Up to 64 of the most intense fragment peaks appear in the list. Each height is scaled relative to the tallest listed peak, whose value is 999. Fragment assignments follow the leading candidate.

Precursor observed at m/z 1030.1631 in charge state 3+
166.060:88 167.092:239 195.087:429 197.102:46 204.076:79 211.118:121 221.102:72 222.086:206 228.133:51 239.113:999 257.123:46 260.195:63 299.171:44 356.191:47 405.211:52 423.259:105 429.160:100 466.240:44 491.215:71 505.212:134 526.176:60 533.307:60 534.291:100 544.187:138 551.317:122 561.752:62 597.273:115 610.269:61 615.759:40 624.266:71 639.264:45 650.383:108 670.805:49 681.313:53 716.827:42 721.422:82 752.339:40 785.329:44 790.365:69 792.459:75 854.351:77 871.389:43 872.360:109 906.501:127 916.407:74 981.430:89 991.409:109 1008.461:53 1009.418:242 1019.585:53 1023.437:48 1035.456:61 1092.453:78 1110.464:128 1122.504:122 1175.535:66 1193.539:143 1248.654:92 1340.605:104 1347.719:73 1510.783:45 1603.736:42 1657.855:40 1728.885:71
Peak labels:
260.195,y2
423.259,y3
551.317,y4
650.383,y5
721.422,y6
792.459,y7
906.501,y8
1019.585,y9
1248.654,y11
1347.719,y12
1510.783,y13
1657.855,y14
1728.885,y15
239.113,b2
1023.437,b10
1110.464,b11
624.266,b12^2+
871.389,b16^2+
1035.456,b19^2+
533.307,y4-18
534.291,y4-17
221.102,b2-18
1092.453,b11-18
1175.535,b22-18^2+
211.118,a2
228.133,internal-IN
257.123,internal-NAA
299.171,internal-INA
356.191,internal-NAAV
405.211,internal-QYL
429.160,internal-PN(+0.98)TD
544.187,internal-PN(+0.98)TDD
Peptide call: THPN(+0.98)TDDIGASHIAFYVNDINAAVQYLK - 85%; else another sequence or form - 15%
Theoretical neutral mass: 3087.4938 Da
Bonds covered: 17 of 27
Organism: Flavobacterium johnsoniae
Observed mass: 3087.467 Da
Order not fixed by the main ion series: T1-H2, P3-A10, N18-D19, L27-K28

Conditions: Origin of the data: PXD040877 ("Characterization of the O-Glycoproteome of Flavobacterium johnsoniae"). The sample comes from Flavobacterium johnsoniae UW101. Cells fractionated into membrane, soluble and culture fluid; SDS-PAGE, 12 gel bands excised, in-gel trypsin digestion; label-free LC-MS/MS on Orbitrap Fusion Lumos. For digestion, trypsin was used. Mass spectrometer used: Orbitrap Fusion Lumos.